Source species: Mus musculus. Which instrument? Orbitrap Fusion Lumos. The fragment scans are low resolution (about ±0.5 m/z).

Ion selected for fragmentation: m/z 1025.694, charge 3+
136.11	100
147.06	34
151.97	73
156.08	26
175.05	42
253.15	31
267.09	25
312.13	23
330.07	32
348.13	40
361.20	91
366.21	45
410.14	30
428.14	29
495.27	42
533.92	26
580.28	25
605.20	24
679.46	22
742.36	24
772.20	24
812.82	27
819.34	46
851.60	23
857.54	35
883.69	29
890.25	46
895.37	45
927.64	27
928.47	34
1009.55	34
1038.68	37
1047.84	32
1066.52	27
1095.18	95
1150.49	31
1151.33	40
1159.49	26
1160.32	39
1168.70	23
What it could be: unknown